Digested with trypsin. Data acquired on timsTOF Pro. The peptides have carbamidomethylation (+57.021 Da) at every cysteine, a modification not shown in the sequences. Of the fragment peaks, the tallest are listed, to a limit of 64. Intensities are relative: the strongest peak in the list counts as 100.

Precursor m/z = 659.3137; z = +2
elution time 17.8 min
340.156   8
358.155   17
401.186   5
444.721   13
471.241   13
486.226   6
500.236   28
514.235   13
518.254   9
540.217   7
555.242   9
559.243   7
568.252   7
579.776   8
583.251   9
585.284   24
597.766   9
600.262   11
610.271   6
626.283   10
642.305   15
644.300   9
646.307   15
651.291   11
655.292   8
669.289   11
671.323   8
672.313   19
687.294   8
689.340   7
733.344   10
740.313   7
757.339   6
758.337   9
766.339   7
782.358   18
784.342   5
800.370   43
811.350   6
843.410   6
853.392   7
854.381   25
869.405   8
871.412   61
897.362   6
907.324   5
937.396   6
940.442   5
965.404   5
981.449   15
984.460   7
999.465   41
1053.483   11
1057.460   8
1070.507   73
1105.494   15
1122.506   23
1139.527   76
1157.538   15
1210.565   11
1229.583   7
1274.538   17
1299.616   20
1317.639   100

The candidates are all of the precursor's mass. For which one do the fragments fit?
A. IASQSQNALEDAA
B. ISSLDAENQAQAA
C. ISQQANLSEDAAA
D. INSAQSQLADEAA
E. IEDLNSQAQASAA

E
Ion types: b and y; matched: 2 for A, 1 for B, 1 for C, 1 for D and 12 for E.

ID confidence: 99%
Identified fragments: 518.254 = y6 | 646.307 = y7 | 733.344 = y8 | 358.155 = b3 | 471.241 = b4 | 585.284 = b5 | 672.313 = b6 | 800.370 = b7 | 871.412 = b8 | 999.465 = b9 | 1070.507 = b10 | 1157.538 = b11 | 500.236 = y6-H2O | 568.252 = b5-NH3 | 655.292 = b6-NH3 | 782.358 = b7-H2O | 853.392 = b8-H2O | 854.381 = b8-NH3 | 981.449 = b9-H2O | 1053.483 = b10-NH3 | 1139.527 = b11-H2O | 1210.565 = b12-H2O | 843.410 = a8